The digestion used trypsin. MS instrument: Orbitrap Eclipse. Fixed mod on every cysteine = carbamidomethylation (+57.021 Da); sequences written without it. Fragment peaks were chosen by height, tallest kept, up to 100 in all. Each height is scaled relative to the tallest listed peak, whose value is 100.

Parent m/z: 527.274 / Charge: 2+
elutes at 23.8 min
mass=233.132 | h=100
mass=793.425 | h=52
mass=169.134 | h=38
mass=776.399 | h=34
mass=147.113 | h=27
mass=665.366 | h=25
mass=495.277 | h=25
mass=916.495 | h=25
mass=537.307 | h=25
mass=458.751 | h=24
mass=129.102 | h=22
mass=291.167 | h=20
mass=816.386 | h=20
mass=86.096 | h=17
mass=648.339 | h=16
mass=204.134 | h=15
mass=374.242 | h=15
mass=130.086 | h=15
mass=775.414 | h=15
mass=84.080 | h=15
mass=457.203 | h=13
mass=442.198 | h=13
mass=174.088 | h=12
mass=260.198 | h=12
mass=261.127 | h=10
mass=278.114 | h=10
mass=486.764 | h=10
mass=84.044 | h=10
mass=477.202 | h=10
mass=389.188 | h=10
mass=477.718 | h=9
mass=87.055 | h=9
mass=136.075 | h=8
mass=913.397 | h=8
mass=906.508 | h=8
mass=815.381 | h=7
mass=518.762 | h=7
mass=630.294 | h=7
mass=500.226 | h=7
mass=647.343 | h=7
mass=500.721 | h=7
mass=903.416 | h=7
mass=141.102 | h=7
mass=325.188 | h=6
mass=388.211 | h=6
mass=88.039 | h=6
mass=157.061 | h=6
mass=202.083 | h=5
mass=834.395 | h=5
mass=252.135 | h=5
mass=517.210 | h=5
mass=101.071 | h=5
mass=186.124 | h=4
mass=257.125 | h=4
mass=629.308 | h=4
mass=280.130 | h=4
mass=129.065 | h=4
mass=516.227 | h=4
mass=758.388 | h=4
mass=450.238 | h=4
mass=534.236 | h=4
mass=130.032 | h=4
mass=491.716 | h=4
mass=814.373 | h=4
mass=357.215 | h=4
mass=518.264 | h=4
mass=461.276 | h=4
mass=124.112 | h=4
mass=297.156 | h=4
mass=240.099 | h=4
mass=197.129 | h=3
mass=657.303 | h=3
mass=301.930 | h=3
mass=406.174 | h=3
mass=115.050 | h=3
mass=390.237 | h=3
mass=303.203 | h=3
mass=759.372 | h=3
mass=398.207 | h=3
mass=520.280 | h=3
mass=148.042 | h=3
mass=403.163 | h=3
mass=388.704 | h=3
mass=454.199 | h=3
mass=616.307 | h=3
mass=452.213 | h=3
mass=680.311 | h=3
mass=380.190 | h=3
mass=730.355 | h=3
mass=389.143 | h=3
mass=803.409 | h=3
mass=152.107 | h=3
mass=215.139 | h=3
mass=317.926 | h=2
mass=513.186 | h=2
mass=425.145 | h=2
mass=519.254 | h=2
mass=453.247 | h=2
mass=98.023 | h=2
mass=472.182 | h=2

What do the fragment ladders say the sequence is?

With m/z 527.274 and charge 2+, the precursor has a neutral mass of 1052.533 Da.

y series | from C-terminus | start H2O + H+ (19.018):
y1 147.113: +128.095 = K
y2 260.198: +113.085 = L/I
y3 374.242: +114.044 = N
y4 537.307: +163.065 = Y
y5 665.366: +128.059 = Q
y6 793.425: +128.059 = Q
y7 906.508: +113.083 = L/I
What is left from the last y ion to MH+: 147.03 = M(+15.99)

The b series is read from the N-terminus and starts from a proton (1.007):
b2 261.127: +260.120 = a mass that would fit L/I + M(+15.99), or P + Y
b3 389.188: +128.061 = Q
b5 680.311: +291.123 = a mass that would fit Q + Y
The last b ion falls 355.22 short of MH+ minus water, which corresponds to residues left unassigned

Match: M(+15.99)IQQYNIK, calculated mass 1052.532 Da. Caveat: nothing in these steps tells L from I.

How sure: 0.99
Marked peaks:
* 147.113 = y1
* 260.198 = y2
* 374.242 = y3
* 537.307 = y4
* 665.366 = y5
* 793.425 = y6
* 906.508 = y7
* 261.127 = b2
* 389.188 = b3
* 680.311 = b5
* 129.102 = y1-H2O
* 130.086 = y1-NH3
* 357.215 = y3-NH3
* 520.280 = y4-NH3
* 648.339 = y5-NH3
* 776.399 = y6-NH3
* 388.704 = y6-NH3^2+
* 197.129 = b2-CH4SO
* 325.188 = b3-CH4SO
* 453.247 = b4-CH4SO
* 730.355 = b6-CH4SO
* 233.132 = a2
* 495.277 = precursor-CH4SO^2+
* 518.762 = precursor-NH3^2+
* 257.125 = QQ internal
* 278.114 = YN internal
* 406.174 = QYN internal
* 534.236 = QQYN internal
* 84.044 = Imm-Q-NH3
* 84.080 = Imm-K-NH3
* 86.096 = Imm-L/I
* 87.055 = Imm-N
* 101.071 = Imm-Q
* 136.075 = Imm-Y